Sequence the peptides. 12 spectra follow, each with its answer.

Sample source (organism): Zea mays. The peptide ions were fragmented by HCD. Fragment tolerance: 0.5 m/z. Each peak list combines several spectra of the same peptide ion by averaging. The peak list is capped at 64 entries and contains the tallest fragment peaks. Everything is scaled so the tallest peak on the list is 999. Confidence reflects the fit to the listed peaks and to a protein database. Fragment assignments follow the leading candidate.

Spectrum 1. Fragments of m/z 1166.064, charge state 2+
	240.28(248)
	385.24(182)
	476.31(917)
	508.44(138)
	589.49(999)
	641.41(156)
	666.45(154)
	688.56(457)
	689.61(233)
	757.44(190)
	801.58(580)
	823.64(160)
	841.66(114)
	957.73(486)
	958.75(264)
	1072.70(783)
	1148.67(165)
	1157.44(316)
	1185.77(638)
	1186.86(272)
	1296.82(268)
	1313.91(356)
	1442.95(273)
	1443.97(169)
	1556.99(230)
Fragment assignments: 385.24: b4-H2O; 476.31: y4; 589.49: y5; 688.56: y6; 689.61: y6 M+1; 757.44: b8-H2O; 801.58: y7; 957.73: y9; 958.75: y9 M+1; 1072.70: y10; 1157.44: prec-H2O(2+); 1185.77: y11; 1186.86: y11 M+1; 1296.82: y12-NH3; 1313.91: y12; 1442.95: y13; 1443.97: y13 M+1; 1556.99: y14
Suggested sequence: TDADGGEENEQIDGVLVLSIEK
Est. probability: 90%
PTMs: none; Backbone bonds with an ion: 10 of 21

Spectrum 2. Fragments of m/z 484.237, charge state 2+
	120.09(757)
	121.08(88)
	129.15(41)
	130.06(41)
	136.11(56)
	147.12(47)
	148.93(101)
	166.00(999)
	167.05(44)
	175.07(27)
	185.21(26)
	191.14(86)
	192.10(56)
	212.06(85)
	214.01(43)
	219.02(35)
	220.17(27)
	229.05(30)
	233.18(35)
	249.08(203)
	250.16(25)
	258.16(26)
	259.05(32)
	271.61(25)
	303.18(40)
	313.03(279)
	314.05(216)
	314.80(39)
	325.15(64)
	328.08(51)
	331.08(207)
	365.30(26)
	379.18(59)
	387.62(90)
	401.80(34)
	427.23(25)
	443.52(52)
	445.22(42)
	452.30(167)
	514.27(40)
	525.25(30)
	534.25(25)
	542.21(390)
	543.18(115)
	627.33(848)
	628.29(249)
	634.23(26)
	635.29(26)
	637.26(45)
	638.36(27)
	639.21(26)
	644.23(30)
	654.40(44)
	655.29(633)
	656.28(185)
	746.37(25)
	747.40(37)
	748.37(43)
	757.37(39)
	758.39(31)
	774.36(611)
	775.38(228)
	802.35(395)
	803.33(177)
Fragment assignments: 120.09: Imm-F; 147.12: a2; 148.93: y1-NH3; 166.00: y1; 175.07: b2; 303.18: a3; 313.03: y2; 331.08: b3; 525.25: b5-NH3; 542.21: b5; 543.18: b5 M+1; 655.29: b6; 656.28: b6 M+1; 802.35: b7; 803.33: b7 M+1
Suggested sequence: SSRPNLFM[+15.9949]
Est. probability: 98%
PTMs: oxidation on M8; Backbone bonds with an ion: 5 of 7

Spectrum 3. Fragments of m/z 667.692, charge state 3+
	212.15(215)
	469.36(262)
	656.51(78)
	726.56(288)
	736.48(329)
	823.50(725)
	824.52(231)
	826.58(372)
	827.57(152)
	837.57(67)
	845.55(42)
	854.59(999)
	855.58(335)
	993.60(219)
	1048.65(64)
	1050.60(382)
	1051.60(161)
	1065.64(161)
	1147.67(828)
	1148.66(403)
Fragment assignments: 469.36: b4; 726.56: b7; 736.48: y6; 823.50: y7; 824.52: y7 M+1; 826.58: a8; 837.57: b8-NH3; 854.59: b8; 855.58: b8 M+1; 993.60: y9; 1048.65: b11-NH3; 1050.60: y10; 1051.60: y10 M+1; 1065.64: b11; 1147.67: y11; 1148.66: y11 M+1
Suggested sequence: RLAQVSAQPGGLSYNNIGR
Est. probability: 90%
PTMs: none; Backbone bonds with an ion: 8 of 18

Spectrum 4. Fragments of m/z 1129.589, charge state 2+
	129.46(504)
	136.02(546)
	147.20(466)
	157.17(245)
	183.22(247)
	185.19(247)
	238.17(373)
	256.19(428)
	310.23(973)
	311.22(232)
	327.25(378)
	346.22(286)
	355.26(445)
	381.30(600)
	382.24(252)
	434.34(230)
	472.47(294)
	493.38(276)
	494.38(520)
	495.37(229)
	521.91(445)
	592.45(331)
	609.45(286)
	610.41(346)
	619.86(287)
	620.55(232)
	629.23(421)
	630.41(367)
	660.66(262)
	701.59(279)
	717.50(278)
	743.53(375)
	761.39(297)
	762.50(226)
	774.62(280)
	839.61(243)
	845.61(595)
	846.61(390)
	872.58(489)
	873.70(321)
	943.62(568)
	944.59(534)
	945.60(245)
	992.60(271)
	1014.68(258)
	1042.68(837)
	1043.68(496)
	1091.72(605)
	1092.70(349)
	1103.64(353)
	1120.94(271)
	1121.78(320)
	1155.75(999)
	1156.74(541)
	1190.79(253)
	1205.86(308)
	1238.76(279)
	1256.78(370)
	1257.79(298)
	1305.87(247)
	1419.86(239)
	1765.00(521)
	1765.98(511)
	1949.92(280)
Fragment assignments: 136.02: Imm-Y; 147.20: y1; 310.23: y2; 381.30: y3; 434.34: b3; 494.38: y4; 495.37: y4 M+1; 521.91: b9(2+); 609.45: y5; 629.23: b11(2+); 701.59: b12-H2O(2+); 743.53: b6; 839.61: y7; 872.58: b7; 873.70: b7 M+1; 943.62: b8; 1014.68: a9; 1042.68: b9; 1043.68: b9 M+1; 1103.64: y9; 1120.94: prec-H2O(2+); 1155.75: b10; 1156.74: b10 M+1; 1238.76: b11-H2O; 1256.78: b11; 1257.79: b11 M+1; 1419.86: b12; 1765.00: b15; 1765.98: b15 M+1
Suggested sequence: RYNPVLEAVITYTEDLAYK
Est. probability: 99%
PTMs: none; Backbone bonds with an ion: 13 of 18

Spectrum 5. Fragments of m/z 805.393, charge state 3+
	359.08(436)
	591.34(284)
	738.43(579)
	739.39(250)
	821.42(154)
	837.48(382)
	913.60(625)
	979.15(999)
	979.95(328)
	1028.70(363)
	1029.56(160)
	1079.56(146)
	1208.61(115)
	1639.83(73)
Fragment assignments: 359.08: b4; 591.34: y5; 738.43: y6; 739.39: y6 M+1; 837.48: y7; 913.60: y16(2+); 979.15: y17(2+); 1028.70: y18(2+); 1079.56: y9; 1208.61: y10; 1639.83: y14
Suggested sequence: TGAEVMSVSNDDENKVFGIVFR
Est. probability: 90%
PTMs: none; Backbone bonds with an ion: 9 of 21

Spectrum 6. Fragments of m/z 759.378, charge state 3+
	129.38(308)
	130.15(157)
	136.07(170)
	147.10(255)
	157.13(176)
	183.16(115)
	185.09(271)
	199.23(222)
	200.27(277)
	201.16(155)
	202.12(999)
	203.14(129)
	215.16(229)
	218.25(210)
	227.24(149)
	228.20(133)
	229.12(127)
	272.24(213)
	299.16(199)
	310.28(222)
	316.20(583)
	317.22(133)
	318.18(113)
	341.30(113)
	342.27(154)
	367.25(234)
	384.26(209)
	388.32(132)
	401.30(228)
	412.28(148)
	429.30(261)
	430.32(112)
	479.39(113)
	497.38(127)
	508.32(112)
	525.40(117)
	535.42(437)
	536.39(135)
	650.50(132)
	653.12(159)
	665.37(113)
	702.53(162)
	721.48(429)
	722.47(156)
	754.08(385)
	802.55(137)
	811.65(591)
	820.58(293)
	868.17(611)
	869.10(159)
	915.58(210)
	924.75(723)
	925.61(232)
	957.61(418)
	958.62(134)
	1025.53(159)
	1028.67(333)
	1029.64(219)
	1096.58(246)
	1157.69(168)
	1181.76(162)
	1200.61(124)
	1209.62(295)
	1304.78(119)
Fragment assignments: 147.10: y1; 200.27: y2-H2O; 202.12: b2; 218.25: y2; 299.16: b3-NH3; 316.20: b3; 388.32: y4; 401.30: a4; 412.28: b4-NH3; 429.30: b4; 479.39: y9(2+); 525.40: b5-NH3; 535.42: y5; 536.39: y5 M+1; 650.50: y6; 653.12: y12(2+); 721.48: y7; 722.47: y7 M+1; 754.08: y14(2+); 802.55: y8-H2O or y15-H2O(2+); 811.65: y15(2+); 820.58: y8; 868.17: y16(2+); 915.58: y17-H2O(2+); 924.75: y17(2+); 957.61: y9; 958.62: y9 M+1; 1028.67: y10; 1029.64: y10 M+1; 1157.69: y11; 1304.78: y12
Suggested sequence: SNNILLDSDFEAHVADFGLAK
Est. probability: 99%
PTMs: none; Backbone bonds with an ion: 17 of 20

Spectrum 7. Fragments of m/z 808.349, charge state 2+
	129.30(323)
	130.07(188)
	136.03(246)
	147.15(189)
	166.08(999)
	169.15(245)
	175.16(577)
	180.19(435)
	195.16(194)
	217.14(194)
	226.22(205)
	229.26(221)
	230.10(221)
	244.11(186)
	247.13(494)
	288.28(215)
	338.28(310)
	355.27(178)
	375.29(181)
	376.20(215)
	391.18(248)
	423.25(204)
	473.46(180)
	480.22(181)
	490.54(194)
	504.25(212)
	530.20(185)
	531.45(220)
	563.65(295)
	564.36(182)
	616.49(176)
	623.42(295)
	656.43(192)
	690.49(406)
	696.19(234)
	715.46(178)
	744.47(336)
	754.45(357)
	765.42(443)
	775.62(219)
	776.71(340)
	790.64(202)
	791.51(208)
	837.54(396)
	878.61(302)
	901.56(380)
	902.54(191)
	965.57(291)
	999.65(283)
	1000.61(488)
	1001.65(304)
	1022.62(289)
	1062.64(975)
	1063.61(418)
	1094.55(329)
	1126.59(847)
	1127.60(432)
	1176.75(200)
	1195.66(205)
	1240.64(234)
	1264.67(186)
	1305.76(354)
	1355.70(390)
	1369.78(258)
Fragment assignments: 175.16: y1; 229.26: b2-H2O; 247.13: b2; 375.29: y3; 376.20: b3; 504.25: y4-H2O; 623.42: y5; 715.46: b6; 754.45: y6; 901.56: y7; 902.54: y7 M+1; 1094.55: b9; 1126.59: y9; 1127.60: y9 M+1; 1240.64: y10; 1369.78: y11
Suggested sequence: VM[+15.9949]ENPQFMTM[+15.9949]AER
Est. probability: 95%
PTMs: oxidation on M2 and oxidation on M10; Backbone bonds with an ion: 9 of 12

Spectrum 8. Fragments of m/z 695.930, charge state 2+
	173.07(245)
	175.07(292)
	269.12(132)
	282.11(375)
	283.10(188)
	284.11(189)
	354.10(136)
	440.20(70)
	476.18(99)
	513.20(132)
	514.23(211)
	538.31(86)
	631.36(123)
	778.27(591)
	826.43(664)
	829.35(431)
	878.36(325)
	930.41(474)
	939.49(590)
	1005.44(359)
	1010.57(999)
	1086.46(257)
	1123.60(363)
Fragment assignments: 514.23: y5; 826.43: y8; 939.49: y9; 1010.57: y10; 1123.60: y11
Suggested sequence: VPAIAIVGRPNVGK
Est. probability: 90%
PTMs: none; Backbone bonds with an ion: 5 of 13

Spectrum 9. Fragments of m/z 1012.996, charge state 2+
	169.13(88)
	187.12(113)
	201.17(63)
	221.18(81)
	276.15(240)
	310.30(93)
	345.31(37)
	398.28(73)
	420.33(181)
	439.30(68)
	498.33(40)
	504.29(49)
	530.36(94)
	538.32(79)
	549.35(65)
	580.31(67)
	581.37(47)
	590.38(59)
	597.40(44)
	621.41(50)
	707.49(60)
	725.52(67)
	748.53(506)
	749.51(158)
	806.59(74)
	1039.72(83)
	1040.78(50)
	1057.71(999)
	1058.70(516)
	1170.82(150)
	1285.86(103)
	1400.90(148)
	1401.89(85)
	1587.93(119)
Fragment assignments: 201.17: b2-H2O; 276.15: b3; 420.33: y4; 439.30: b4; 530.36: y5-H2O; 597.40: a6; 748.53: y7; 749.51: y7 M+1; 1039.72: y10-H2O; 1057.71: y10; 1058.70: y10 M+1; 1170.82: y11; 1285.86: y12; 1400.90: y13; 1401.89: y13 M+1; 1587.93: b15-H2O
Suggested sequence: SMGYGEDDLPLVSLQSVSK
Est. probability: 90%
PTMs: none; Backbone bonds with an ion: 8 of 18

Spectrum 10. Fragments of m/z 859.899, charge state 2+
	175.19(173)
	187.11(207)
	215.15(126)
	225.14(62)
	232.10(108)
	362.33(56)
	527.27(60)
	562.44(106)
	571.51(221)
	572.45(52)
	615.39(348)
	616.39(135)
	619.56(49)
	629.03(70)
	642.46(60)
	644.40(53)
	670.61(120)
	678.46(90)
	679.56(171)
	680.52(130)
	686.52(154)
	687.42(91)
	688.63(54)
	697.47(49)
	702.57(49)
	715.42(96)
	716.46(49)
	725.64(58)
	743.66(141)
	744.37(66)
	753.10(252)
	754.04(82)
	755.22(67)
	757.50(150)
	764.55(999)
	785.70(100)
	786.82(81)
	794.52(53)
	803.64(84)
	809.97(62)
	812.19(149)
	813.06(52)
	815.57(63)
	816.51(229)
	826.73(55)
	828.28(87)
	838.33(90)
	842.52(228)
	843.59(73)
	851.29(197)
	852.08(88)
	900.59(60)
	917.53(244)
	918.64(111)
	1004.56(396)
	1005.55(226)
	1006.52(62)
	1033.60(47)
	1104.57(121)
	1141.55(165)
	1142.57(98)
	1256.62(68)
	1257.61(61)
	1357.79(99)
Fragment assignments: 175.19: y1; 187.11: a2; 215.15: b2; 362.33: b3; 562.44: y11-H2O(2+); 571.51: y11(2+); 615.39: y6; 616.39: y6 M+1; 629.03: y12(2+); 670.61: y13-H2O(2+); 679.56: y13(2+); 686.52: y7; 697.47: b6-H2O; 715.42: b6; 716.46: b6 M+1; 753.10: y14(2+); 757.50: y8; 851.29: prec-H2O(2+); 900.59: y9-NH3; 917.53: y9; 918.64: y9 M+1; 1004.56: y10; 1005.55: y10 M+1; 1033.60: b9; 1104.57: b10; 1141.55: y11; 1142.57: y11 M+1; 1256.62: y12; 1257.61: y12 M+1; 1357.79: y13
Suggested sequence: TLFTDHSC[+57.0215]AAPTNGAR
Est. probability: 99%
PTMs: carbamidomethylation on C8; Backbone bonds with an ion: 10 of 15

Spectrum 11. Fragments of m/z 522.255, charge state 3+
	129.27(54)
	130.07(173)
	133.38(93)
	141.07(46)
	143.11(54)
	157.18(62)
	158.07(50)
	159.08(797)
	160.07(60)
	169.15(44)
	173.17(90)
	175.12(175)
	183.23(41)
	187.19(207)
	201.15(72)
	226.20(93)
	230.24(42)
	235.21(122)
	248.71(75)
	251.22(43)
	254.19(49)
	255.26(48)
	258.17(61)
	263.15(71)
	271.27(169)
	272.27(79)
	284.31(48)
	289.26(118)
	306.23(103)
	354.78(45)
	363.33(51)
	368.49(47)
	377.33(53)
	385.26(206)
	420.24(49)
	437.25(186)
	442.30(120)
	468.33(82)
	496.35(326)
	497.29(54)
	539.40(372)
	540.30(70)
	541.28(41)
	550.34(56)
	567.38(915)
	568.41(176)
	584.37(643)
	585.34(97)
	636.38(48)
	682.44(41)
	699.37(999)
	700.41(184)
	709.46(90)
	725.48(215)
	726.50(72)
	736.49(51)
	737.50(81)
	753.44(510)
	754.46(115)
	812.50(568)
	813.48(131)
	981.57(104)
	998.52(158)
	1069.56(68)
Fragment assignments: 129.27: a1; 157.18: y1-H2O; 159.08: Imm-W; 175.12: y1; 248.71: b4(2+); 254.19: b2-NH3; 271.27: b2; 284.31: b5(2+); 289.26: y2-NH3; 306.23: y2; 377.33: b6(2+); 420.24: y3-NH3; 437.25: y3; 468.33: a4; 496.35: b4; 497.29: b4 M+1; 539.40: a5; 550.34: b5-NH3; 567.38: b5; 568.41: b5 M+1; 584.37: y4; 585.34: y4 M+1; 699.37: y5; 700.41: y5 M+1; 753.44: b6; 754.46: b6 M+1; 812.50: y6; 813.48: y6 M+1; 981.57: b8; 998.52: y7; 1069.56: y8
Suggested sequence: RNPQAWLDFMMR
Est. probability: 99%
PTMs: none; Backbone bonds with an ion: 9 of 11

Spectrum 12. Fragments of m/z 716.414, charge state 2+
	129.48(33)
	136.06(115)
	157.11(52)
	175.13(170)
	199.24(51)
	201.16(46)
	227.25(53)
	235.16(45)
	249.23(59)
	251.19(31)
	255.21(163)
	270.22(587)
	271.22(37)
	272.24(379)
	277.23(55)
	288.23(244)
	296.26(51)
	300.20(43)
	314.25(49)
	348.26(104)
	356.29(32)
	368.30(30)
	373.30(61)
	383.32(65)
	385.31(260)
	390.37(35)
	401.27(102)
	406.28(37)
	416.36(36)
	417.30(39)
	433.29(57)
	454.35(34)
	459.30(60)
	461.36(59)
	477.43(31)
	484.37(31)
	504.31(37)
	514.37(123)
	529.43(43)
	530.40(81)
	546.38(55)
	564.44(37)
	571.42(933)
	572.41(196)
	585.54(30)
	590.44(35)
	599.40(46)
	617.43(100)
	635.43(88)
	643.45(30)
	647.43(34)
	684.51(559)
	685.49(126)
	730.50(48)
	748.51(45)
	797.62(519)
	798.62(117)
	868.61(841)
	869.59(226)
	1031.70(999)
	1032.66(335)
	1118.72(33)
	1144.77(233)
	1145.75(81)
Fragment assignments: 136.06: Imm-Y; 175.13: b2 or y1; 255.21: y2-NH3; 270.22: b3-H2O; 272.24: y2; 288.23: b3; 368.30: y3-NH3; 373.30: a4; 383.32: b4-H2O; 385.31: y3; 401.27: b4; 514.37: y4; 546.38: b5-H2O; 564.44: b5; 571.42: y5; 572.41: y5 M+1; 617.43: b6-H2O; 635.43: b6; 684.51: y6; 685.49: y6 M+1; 730.50: b7-H2O; 748.51: b7; 797.62: y7; 798.62: y7 M+1; 868.61: y8; 869.59: y8 M+1; 1031.70: y9; 1032.66: y9 M+1; 1144.77: y10; 1145.75: y10 M+1
Suggested sequence: SSLLYALLGEIPR
Est. probability: 99%
PTMs: none; Backbone bonds with an ion: 9 of 12